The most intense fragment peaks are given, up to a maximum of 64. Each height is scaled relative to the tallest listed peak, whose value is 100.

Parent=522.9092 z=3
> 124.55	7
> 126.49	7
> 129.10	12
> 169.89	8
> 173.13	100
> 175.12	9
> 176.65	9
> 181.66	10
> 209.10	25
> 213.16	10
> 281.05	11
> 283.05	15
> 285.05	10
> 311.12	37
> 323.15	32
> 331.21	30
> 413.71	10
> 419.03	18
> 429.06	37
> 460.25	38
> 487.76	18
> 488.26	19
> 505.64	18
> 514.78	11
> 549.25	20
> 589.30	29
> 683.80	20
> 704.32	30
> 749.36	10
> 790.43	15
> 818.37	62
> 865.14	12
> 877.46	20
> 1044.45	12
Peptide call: SIAHNPENDEEGVR
Conf.: confident
Mods: none
Elemental formula: C63H99N21O26
Theoretical neutral mass: 1565.7070 Da
Precursor mass error: -0.8 ppm
Share of listed intensity explained: 54%
Order not fixed by the main ion series: S1-I2, A3-N5, P6-E7, G12-V13
Peaks accounted for: a_2 173.13; y_7 818.37; y_4 460.25; internal AHN 323.15; y_6 704.32; y_3 331.21; y_5 589.30; internal AH 209.10; y_12(2+) 683.80; y_9 1044.45; b_7 749.36; y_1 175.12

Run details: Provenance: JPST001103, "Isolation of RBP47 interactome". Source organism: Arabidopsis thaliana. The study asks whether the stress granule protein TSN acts as a scaffold for stress granule composition in Arabidopsis. GFP-RBP47 protein complexes were immunoprecipitated from leaves of wild-type and tsn1 tsn2 double knockout plants under normal (23°C) or heat stress (39°C, 60 min) conditions. Free-GFP plants were the control, with two biological replicates. Conditions of this sample: material: leaf; extract: anti-GFP immunoprecipitate, on-bead tryptic digest. Protease: trypsin. Spectra were acquired on LTQ Orbitrap.